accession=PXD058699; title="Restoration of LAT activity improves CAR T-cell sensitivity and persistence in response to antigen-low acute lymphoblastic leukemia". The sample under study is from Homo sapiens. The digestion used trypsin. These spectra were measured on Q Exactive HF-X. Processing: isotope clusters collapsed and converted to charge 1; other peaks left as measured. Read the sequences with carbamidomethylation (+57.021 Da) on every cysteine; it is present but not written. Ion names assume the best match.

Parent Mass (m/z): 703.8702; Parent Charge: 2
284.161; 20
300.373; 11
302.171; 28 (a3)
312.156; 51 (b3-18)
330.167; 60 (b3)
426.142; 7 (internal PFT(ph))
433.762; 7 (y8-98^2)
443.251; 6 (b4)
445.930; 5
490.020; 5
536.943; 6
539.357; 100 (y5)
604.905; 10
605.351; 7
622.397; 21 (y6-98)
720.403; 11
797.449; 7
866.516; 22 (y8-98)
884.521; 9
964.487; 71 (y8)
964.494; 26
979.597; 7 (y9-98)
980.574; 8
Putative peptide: (ac)-SSILPFT(ph)PPVVK (confidence 0.90)
Modifications: acetylation on the N-terminus and phosphorylation on T7 | Formula: C64H104N13O20P | Calculated mass: 1405.7258 Da | Precursor error: +0.0 ppm | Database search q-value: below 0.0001 | Protein: Mothers against decapentaplegic homolog 2 (SMAD2, Q15796) | Residues: 2-13 | Organism: Homo sapiens | Neutral mass: 1405.726 Da | Residues whose order the peaks leave open: S1-I3, P5-T7, P8-K12